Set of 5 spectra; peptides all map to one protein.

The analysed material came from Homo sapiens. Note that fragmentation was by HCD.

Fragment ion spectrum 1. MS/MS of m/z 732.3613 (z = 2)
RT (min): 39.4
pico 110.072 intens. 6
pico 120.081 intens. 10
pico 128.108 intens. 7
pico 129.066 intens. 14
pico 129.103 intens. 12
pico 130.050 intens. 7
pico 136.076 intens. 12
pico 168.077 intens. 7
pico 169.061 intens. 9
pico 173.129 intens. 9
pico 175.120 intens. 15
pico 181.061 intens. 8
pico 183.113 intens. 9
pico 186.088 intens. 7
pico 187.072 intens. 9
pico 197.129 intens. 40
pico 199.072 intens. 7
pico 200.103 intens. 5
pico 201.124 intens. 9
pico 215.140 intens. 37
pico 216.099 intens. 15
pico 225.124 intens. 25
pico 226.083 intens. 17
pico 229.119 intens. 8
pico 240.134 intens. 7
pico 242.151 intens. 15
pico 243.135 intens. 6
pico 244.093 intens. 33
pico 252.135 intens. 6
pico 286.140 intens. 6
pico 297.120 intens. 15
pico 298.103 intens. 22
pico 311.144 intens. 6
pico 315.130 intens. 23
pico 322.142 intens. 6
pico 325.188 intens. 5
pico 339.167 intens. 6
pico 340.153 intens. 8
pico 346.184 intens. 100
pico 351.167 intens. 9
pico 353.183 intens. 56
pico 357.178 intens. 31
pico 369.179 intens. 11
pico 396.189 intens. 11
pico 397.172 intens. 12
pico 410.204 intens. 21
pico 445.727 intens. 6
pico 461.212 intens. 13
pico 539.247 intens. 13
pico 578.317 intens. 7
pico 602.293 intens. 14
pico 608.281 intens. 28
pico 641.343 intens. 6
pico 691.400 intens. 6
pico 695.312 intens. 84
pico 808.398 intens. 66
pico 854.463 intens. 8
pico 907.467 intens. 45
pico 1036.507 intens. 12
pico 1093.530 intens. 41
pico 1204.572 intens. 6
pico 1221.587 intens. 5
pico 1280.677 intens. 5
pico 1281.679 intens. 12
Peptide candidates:
1. EIQGEVLSFDGNR - firm, 99%
Interpreted peaks: 346.184: y3; 695.312: y6; 808.398: y7; 353.183: b3-H2O; 907.467: y8; 1093.530: y10; 215.140: a2; 608.281: y5; 225.124: b2-H2O; 315.130: QGE internal; 410.204: b4-H2O; 297.120: QGE-H2O internal; 175.120: y1; 242.151: IQ internal; 602.293: y11-H2O²⁺; 539.247: b5-H2O; 461.212: y4; 1036.507: y9; 396.189: y7-NH3²⁺; 120.081: imm(F); 183.113: LS-H2O internal; 187.072: GE internal; 169.061: GE-H2O internal; 201.124: LS internal; 173.129: LS-CO internal; 229.119: EV internal; 186.088: QG internal; 1204.572: y11-NH3; 286.140: GEV internal; 243.135: b2; 445.727: y8-NH3²⁺; 1221.587: y11

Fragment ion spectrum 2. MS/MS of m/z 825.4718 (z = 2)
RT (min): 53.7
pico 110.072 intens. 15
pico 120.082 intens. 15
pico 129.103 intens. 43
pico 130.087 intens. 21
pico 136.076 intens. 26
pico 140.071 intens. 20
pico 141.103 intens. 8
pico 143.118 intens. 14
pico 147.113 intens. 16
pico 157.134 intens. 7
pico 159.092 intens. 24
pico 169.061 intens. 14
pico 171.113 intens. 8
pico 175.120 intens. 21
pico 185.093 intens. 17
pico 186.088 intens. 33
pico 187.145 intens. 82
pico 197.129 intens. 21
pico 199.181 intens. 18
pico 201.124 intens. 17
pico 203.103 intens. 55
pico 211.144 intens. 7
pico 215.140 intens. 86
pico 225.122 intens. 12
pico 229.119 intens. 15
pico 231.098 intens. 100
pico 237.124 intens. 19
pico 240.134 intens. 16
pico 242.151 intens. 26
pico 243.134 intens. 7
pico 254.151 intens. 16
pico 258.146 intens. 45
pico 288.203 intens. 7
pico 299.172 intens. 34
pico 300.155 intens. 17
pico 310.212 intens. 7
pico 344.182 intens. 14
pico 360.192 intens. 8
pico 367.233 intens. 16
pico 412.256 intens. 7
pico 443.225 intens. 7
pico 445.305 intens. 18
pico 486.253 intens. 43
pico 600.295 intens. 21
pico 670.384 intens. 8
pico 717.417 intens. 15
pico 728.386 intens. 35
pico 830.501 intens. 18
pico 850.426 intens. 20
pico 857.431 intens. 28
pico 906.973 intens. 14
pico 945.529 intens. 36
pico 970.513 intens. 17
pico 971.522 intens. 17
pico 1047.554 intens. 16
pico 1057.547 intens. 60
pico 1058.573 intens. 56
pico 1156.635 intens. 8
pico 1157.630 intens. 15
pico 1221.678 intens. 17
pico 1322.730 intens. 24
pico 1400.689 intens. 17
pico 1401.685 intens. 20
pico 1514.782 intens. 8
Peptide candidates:
1. TLITYIDLKEALEK - firm, 99%
Interpreted peaks: 215.140: b2; 187.145: a2; 258.146: y2-H2O; 129.103: y1-H2O; 945.529: y8; 136.076: imm(Y); 1322.730: y11; 197.129: b2-H2O; 130.087: y1-NH3; 830.501: y7; 1221.678: y10; 147.113: y1; 717.417: y6; 310.212: b3-H2O

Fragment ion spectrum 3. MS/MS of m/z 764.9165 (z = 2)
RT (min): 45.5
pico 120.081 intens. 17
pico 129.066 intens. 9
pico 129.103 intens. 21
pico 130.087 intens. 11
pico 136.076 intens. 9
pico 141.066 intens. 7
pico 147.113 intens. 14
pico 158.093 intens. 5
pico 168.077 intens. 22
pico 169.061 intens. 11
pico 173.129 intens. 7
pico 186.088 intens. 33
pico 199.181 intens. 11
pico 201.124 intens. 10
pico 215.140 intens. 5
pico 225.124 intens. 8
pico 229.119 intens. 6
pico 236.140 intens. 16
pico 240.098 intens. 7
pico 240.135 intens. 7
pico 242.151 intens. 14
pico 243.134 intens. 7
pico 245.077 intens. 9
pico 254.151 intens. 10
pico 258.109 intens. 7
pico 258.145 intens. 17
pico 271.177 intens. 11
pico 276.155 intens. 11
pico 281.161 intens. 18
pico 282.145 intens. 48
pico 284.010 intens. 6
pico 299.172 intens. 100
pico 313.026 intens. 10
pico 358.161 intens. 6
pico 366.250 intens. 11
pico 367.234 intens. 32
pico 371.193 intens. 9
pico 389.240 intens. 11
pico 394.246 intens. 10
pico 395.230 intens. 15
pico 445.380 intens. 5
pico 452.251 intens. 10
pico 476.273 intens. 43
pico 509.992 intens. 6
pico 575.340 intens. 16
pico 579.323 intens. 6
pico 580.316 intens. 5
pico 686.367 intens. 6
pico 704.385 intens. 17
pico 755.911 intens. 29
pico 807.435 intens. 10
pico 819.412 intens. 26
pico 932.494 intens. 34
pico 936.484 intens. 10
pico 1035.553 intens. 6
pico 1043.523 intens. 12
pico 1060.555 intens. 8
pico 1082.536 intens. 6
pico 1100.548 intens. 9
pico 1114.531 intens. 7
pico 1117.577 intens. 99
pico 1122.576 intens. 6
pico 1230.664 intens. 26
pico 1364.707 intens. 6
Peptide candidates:
1. QGLIGQLDEVSLEK - firm, 99%
Interpreted peaks: 299.172: b3; 1117.577: y10; 282.145: b3-NH3; 476.273: y4; 932.494: y8; 186.088: b2; 755.911: p-H2O²⁺; 819.412: y7; 1230.664: y11; 168.077: b2-H2O; 129.103: y1-H2O; 281.161: b3-H2O; 704.385: y6; 258.145: y2-H2O; 575.340: y5; 395.230: b4-NH3; 147.113: y1; 242.151: QL internal; 1043.523: y9-NH3; 130.087: y1-NH3; 389.240: y3; 169.061: b2-NH3; 271.177: a3; 276.155: y2; 452.251: b5-NH3; 394.246: b4-H2O; 936.484: b9-H2O; 201.124: SL internal; 807.435: b8-H2O; 1100.548: y10-NH3; 245.077: DE internal; 1060.555: y9; 225.124: LE-H2O internal; 173.129: SL-CO internal; 243.134: LE internal; 579.323: b6-H2O; 686.367: y6-H2O; 1122.576: b11-H2O; 1364.707: b13-H2O; 1035.553: b10-H2O; 229.119: LD internal; 358.161: LDE internal; 158.093: a2; 215.140: LE-CO internal; 580.316: b6-NH3

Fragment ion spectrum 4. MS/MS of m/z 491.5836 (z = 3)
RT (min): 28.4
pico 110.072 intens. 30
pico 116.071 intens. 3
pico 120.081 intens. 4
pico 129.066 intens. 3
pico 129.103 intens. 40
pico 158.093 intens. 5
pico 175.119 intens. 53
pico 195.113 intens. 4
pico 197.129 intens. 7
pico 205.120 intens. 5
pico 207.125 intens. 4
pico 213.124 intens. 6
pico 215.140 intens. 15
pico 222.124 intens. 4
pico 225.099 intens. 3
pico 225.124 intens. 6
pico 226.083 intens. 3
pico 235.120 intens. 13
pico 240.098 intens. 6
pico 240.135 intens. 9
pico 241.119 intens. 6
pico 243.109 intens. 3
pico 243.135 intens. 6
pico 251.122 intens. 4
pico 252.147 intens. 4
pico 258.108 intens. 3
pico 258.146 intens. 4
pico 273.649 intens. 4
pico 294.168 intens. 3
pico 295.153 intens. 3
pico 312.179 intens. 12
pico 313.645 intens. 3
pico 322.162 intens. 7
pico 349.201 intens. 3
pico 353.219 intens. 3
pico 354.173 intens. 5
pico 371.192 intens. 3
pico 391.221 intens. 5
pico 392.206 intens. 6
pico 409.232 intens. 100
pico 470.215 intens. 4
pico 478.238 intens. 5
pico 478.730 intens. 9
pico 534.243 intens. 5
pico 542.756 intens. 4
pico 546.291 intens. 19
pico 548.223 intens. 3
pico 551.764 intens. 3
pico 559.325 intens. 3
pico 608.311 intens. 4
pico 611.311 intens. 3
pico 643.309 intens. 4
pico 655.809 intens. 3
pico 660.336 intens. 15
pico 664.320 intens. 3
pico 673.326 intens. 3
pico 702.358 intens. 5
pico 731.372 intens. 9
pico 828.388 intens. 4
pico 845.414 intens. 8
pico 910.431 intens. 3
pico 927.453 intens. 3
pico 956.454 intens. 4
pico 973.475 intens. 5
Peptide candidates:
1. KELEQNANHPHR - firm, 99%
Interpreted peaks: 409.232: y3; 175.119: y1; 110.072: imm(H); 546.291: y4; 660.336: y5; 215.140: EL-CO internal; 235.120: HP internal; 312.179: y2; 731.372: y6; 478.730: y8-NH3²⁺; 240.135: b2-H2O; 845.414: y7; 241.119: b2-NH3; 243.135: EL internal; 240.098: EQ-H2O internal; 392.206: y3-NH3; 225.124: EL-H2O internal; 158.093: y1-NH3; 205.120: y3²⁺; 973.475: y8; 391.221: y3-H2O; 956.454: y8-NH3; 273.649: y4²⁺; 258.146: b2; 828.388: y7-NH3; 643.309: y5-NH3; 207.125: HP-CO internal; 542.756: y9-H2O²⁺; 910.431: b8-NH3; 353.219: b3-H2O; 927.453: b8; 611.311: b5-NH3; 294.168: y2-H2O; 258.108: EQ internal; 371.192: LEQ internal; 295.153: y2-NH3; 551.764: y9²⁺; 243.109: QN internal

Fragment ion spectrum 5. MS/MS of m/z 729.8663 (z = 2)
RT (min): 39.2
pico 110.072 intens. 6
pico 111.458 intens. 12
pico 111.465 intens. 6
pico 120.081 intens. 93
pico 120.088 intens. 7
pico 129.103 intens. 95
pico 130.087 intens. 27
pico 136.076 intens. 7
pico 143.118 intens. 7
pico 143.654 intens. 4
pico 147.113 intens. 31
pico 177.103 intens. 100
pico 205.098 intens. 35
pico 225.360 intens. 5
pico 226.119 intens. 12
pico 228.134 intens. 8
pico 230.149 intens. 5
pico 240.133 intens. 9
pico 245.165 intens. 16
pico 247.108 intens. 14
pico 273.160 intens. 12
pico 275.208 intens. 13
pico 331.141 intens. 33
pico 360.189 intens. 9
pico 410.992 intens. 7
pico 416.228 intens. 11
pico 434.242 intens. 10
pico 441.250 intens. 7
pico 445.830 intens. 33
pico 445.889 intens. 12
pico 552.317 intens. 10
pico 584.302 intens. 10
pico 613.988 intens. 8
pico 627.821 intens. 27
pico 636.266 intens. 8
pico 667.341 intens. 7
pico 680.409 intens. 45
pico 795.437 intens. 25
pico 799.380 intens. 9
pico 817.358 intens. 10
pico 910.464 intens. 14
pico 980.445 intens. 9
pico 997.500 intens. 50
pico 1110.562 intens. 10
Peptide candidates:
1. GFSGLSDDKNYKK - firm, 99%
Interpreted peaks: 177.103: a2; 129.103: y1-H2O; 120.081: imm(F); 997.500: y8; 680.409: y5; 205.098: b2; 331.141: b4-H2O; 147.113: y1; 627.821: y11²⁺; 130.087: y1-NH3; 795.437: y6; 910.464: y7; 275.208: y2; 584.302: y10²⁺; 552.317: y4; 136.076: imm(Y)

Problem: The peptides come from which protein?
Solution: BAG family molecular chaperone regulator 5 (BAG5, Q9UL15).

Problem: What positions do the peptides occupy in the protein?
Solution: GFSGLSDDKNYKK (29-41), KELEQNANHPHR (80-91), QGLIGQLDEVSLEK (311-324), TLITYIDLKEALEK (341-354), EIQGEVLSFDGNR (378-390).

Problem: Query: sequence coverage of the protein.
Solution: Sequence coverage is 15% (66 of 447 residues).